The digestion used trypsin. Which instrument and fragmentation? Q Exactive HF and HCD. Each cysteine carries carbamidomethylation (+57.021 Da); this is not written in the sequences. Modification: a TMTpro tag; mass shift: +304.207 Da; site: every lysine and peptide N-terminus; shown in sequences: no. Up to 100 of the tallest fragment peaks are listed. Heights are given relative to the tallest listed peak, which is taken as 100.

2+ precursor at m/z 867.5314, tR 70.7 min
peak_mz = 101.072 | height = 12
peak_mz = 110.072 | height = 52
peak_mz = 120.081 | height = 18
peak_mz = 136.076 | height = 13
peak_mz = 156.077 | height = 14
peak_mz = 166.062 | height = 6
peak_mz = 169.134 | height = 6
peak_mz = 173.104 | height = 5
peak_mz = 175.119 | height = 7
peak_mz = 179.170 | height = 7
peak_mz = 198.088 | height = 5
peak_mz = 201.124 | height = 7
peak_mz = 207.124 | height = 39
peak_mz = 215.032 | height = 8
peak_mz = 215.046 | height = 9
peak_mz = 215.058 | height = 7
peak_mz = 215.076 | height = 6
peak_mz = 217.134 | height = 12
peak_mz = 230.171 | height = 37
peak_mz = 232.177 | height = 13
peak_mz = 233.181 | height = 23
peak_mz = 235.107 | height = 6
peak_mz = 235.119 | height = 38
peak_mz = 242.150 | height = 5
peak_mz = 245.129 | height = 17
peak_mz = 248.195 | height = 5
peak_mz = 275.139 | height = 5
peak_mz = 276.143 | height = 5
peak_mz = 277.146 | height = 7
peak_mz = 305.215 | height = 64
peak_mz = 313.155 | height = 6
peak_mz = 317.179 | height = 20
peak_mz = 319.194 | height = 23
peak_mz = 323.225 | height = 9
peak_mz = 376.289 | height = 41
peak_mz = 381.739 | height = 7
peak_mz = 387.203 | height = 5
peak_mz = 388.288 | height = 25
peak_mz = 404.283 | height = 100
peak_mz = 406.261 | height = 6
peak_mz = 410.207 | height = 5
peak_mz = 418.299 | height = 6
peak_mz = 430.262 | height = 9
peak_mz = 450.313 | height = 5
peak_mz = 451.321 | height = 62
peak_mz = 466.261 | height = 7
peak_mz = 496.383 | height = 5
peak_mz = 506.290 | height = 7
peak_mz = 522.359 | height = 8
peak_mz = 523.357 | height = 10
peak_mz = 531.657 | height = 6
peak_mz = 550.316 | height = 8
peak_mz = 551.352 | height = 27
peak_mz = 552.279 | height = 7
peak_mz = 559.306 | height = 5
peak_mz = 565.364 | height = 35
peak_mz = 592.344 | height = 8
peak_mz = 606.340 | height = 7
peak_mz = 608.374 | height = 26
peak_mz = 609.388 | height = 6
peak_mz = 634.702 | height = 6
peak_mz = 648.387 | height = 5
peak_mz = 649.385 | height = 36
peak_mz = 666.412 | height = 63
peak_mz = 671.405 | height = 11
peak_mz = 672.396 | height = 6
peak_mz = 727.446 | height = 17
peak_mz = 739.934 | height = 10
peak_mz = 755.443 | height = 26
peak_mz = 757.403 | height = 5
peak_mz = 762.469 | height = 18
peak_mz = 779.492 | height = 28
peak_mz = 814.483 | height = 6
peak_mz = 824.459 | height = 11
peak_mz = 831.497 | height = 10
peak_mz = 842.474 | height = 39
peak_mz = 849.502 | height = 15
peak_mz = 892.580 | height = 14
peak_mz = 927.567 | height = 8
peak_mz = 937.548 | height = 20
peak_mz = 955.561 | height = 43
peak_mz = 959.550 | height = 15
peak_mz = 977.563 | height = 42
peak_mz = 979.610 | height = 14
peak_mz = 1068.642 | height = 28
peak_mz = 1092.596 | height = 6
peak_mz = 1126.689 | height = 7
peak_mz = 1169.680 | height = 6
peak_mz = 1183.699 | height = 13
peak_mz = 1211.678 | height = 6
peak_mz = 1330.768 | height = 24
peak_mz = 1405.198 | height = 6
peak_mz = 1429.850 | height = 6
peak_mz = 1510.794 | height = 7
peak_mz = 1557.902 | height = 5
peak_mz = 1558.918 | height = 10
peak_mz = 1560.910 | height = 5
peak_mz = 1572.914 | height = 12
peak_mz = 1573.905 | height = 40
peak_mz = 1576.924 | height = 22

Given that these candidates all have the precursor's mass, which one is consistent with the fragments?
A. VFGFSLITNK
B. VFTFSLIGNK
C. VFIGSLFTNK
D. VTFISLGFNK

Choose A, VFGFSLITNK. The b and y ion matches total 17 for A, 8 for B, 10 for C and 5 for D.

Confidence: near certain
Assigned peaks: 451.32 -> y1 +K; 565.36 -> y2 +N; 666.41 -> y3 +T; 779.49 -> y4 +I; 892.58 -> y5 +L; 979.61 -> y6 +S; 1126.69 -> y7 +F; 1183.70 -> y8 +G; 1330.77 -> y9 +F; 404.28 -> b1 +V; 551.35 -> b2 +F; 608.37 -> b3 +G; 755.44 -> b4 +F; 842.47 -> b5 +S; 955.56 -> b6 +L; 1068.64 -> b7 +I; 1169.68 -> b8 +T; 649.39 -> y3-17; 762.47 -> y4-17; 824.46 -> b5-18; 937.55 -> b6-18; 376.29 -> a1; 523.36 -> a2; 727.45 -> a4; 814.48 -> a5; 927.57 -> a6; 201.12 -> SL internal; 235.11 -> FS internal; 120.08 -> imm(F); 305.22 -> tag ion